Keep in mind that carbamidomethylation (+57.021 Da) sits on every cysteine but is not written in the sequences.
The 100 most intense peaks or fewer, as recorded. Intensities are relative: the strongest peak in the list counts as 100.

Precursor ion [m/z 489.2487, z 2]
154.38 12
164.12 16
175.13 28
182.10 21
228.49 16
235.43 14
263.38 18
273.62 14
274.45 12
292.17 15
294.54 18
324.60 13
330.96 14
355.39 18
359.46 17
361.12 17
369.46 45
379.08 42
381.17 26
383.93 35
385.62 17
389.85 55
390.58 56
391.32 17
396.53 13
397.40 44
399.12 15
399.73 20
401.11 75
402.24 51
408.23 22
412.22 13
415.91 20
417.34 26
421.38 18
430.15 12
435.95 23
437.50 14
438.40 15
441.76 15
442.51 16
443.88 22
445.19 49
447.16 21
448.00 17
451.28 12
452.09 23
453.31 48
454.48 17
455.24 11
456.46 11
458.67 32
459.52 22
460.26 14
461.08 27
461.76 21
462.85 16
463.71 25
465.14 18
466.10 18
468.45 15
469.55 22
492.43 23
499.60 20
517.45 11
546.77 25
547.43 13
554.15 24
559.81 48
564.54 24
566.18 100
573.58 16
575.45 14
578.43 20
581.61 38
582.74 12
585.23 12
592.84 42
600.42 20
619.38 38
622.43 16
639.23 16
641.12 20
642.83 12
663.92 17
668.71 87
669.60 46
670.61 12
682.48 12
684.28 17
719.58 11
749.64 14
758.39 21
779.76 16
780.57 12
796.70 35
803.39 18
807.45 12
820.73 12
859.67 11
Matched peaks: y1 +R at 175.13; y3 +LP at 385.62; y5 +VP at 581.61; y6 +S at 668.71; y7 +Q at 796.70; b3 +T[+79.9663]QS at 397.40; b2-H2O at 292.17; b5-H2O at 575.45; a3 at 369.46; y5+i at 582.74; y6+i at 669.60
Putative peptide: T[+79.9663]QSVPLPR
Match probability: 85%
Elemental formula: C39H69N12O15P | Calculated monoisotopic mass: 976.4743 Da | Stretches of unproven order: V4-P5, L6-P7

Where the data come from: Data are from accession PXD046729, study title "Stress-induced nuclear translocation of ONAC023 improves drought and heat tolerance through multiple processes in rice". Sample origin: Oryza sativa. Experimental condition: strain: Zhonghua 11 (japonica); material: seedlings; extract: anti-FLAG immunoprecipitation, in-gel trypsin digest. The mass spectrometer used for acquisition was LTQ Orbitrap Velos. Expect fragment mass errors of up to 0.5 m/z.